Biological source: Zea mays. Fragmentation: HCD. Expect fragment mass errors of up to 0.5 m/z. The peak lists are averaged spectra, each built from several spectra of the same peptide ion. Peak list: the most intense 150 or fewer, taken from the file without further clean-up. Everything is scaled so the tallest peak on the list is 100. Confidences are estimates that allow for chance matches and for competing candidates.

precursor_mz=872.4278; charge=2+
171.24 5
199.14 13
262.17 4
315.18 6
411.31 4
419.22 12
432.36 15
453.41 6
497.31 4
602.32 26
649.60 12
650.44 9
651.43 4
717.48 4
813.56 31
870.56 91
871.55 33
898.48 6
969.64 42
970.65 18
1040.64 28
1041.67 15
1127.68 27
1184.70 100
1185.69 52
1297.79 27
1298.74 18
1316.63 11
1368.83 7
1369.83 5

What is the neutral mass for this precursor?
The value is 1742.841 Da, the product of (m/z − 1.00728) and 2.

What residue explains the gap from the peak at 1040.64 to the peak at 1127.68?
A residue mass of 87.03, that of serine (S), matches the observed gap of 87.04.

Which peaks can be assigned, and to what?
419.22 -> a4, 432.36 -> y4, 649.60 -> y13++, 813.56 -> y7, 969.64 -> y9, 970.65 -> y9 iso1, 1040.64 -> y10, 1041.67 -> y10 iso1, 1127.68 -> y11, 1184.70 -> y12, 1185.69 -> y12 iso1, 1297.79 -> y13, 1298.74 -> y13 iso1, 1368.83 -> y14, 1369.83 -> y14 iso1

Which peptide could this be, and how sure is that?
MEDALGSAVGPHFSGLR (prob. 99%)

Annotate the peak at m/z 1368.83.
The signal at m/z 1368.83 corresponds to y14, namely the last 14 residues (ALGSAVGPHFSGLR), charge 1+.

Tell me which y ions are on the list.
y4, y7, y9, y10, y11, y12, y13 and y14.

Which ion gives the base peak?
The peak at m/z 1184.70 belongs to y12, i.e. the last 12 residues (GSAVGPHFSGLR), charge 1+.